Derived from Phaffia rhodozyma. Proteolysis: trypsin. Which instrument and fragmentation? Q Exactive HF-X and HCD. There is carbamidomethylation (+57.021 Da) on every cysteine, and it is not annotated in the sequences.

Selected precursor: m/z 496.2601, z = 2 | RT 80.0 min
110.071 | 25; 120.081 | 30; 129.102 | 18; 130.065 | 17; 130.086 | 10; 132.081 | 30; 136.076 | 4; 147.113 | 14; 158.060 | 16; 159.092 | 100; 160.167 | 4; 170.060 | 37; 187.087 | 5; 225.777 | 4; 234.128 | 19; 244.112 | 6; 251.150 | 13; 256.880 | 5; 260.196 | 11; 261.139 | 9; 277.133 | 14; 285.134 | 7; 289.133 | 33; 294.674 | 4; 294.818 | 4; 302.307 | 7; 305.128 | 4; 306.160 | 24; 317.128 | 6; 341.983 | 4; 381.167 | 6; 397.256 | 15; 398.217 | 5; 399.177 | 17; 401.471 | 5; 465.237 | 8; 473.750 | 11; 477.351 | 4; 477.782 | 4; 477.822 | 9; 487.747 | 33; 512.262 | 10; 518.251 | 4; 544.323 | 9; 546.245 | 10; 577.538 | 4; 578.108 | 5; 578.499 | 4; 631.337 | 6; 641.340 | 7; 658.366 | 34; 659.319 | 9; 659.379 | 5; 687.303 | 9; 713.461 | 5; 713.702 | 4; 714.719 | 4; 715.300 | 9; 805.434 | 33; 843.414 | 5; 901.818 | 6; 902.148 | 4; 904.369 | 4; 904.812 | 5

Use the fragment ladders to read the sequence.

Precursor m/z 496.2601, charge 2+, neutral mass 990.506 Da.

Starting from water plus a proton (19.018), the y series reads from the C-terminus:
y1 147.113: +128.095 = K
y2 260.196: +113.083 = L/I
y3 397.256: +137.060 = H
y4 544.323: +147.067 = F
y5 658.366: +114.043 = N
y6 805.434: +147.068 = F
Going from the last y ion to the whole peptide (MH+): 186.08 = W

The peptide assignment is WFNFHLK, for which the calculated mass is 990.508 Da. Note that the steps do not separate L from I.

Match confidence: 0.99
Fragment matches: y1 = 147.113, y2 = 260.196, y3 = 397.256, y4 = 544.323, y5 = 658.366, y6 = 805.434, y1-H2O = 129.102, y1-NH3 = 130.086, y5-NH3 = 641.340, b5-NH3 = 715.300, a2 = 306.160, p-NH3++ = 487.747, internal HL = 251.150, internal FH = 285.134, internal FHL = 398.217, internal NFH = 399.177, internal NFHL = 512.262, internal FNFH = 546.245, imm(H) = 110.071, imm(F) = 120.081, imm(W) = 159.092